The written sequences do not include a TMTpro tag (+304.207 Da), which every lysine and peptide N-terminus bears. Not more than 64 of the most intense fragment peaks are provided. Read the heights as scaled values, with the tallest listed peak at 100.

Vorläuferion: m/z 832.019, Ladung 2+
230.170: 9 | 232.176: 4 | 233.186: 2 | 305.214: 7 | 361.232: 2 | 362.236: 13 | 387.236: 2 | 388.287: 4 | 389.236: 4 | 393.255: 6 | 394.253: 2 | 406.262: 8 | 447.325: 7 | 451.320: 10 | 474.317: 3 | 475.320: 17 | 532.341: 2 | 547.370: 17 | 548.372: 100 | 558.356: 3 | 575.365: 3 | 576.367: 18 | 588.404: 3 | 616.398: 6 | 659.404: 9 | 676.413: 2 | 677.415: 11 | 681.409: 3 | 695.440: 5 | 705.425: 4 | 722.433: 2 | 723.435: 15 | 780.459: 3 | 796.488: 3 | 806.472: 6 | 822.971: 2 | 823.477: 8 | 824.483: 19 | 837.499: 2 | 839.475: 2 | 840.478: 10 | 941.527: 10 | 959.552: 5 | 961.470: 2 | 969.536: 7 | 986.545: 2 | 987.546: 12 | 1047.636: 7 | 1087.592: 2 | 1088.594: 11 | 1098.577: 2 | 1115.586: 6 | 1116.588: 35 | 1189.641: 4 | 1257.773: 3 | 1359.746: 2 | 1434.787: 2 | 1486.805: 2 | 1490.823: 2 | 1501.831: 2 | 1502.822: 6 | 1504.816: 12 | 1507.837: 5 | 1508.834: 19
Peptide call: TPIPLGVTEK [strong]
PTMs: only the fixed ones
Cleavages seen: 5 of 9
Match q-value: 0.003
Neutral mass: 1662.023 Da
Order not shown by the fragments: P2-I3, P4-L5, G6-V7, T8-E9
Matched peaks:
305.214 whole tag
406.262 b1
451.320 y1
475.320 a2
588.404 a3
616.398 b3
681.409 y3
695.440 b4-H2O
837.499 y5
1047.636 y7
1257.773 y9

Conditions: Cleaved with trypsin. Mass spectrometer used: Orbitrap Fusion Lumos.